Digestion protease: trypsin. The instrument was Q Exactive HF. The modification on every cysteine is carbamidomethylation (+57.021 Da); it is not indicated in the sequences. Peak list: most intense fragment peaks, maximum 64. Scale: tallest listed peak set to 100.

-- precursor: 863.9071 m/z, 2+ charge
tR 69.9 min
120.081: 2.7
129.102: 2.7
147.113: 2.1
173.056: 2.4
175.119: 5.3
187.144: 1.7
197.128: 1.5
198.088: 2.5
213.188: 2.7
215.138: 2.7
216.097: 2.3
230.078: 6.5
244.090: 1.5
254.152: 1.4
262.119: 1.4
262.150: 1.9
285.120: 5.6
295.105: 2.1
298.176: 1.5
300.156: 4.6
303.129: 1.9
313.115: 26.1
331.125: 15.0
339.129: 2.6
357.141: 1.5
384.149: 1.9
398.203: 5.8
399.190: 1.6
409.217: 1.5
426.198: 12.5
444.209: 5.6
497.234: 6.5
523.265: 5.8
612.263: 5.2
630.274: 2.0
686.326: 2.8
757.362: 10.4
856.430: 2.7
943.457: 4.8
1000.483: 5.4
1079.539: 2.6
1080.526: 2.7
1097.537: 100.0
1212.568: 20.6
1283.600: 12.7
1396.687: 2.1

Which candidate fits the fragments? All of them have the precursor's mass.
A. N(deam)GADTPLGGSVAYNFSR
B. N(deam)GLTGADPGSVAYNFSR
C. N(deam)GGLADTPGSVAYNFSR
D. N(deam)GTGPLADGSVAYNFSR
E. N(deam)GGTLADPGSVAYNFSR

N(deam)GGTLADPGSVAYNFSR, labeled E. A count of matched b and y ions gives 11 for A, 15 for B, 13 for C, 12 for D and 18 for E.

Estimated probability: 99%
Fragment ions: y1 (175.119), y2 (262.150), y3 (409.217), y4 (523.265), y5 (686.326), y6 (757.362), y7 (856.430), y8 (943.457), y9 (1000.483), y10 (1097.537), y11 (1212.568), y12 (1283.600), y13 (1396.687), b2 (173.056), b3 (230.078), b4 (331.125), b5 (444.209), b7 (630.274), b4-H2O (313.115), b5-H2O (426.198), b6-H2O (497.234), b7-H2O (612.263), a4 (303.129), internal-TL-CO (187.144), internal-TL-H2O (197.128), internal-GGT-H2O (198.088), internal-TL (215.138), internal-GGT (216.097), internal-NF (262.119), internal-LAD (300.156), internal-DPGS (357.141), immonium F (120.081)